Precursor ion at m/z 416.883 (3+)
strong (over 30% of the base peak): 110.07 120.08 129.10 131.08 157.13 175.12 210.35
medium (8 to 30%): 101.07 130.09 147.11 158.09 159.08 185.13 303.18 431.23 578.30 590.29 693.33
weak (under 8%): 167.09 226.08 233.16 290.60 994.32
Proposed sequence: ALQDKDFQQR, almost certain, 99%
Modified residues: none
Theoretical neutral mass: 1247.6258 Da
Source protein: Probable extra-cytoplasmic solute receptor (H16_A0592, Q0KE31)
Location: 273-282
Species: Cupriavidus necator
Identified fragments: [(101.07, "imm Q"), (120.08, "imm F"), (157.13, "a(2)"), (158.09, "y(1)-NH3"), (175.12, "y(1)"), (185.13, "b(2)"), (303.18, "y(2)"), (431.23, "y(3)"), (578.30, "y(4)"), (693.33, "y(5)")]

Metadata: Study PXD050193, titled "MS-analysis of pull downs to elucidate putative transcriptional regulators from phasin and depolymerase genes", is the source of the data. The sample was obtained from Cupriavidus necator H16. Conditions of this sample: strain: Re2058/pCB113 (derived from H16); material: promoter pull-down eluate from crude protein extract; medium: mineral salts medium with canola oil and urea; treatment: promoter DNA pull-down. Digestion of the proteins employed trypsin. The experiment used Q Exactive HF as its mass spectrometer. Charge deconvolution was applied to those fragments whose charge was readable.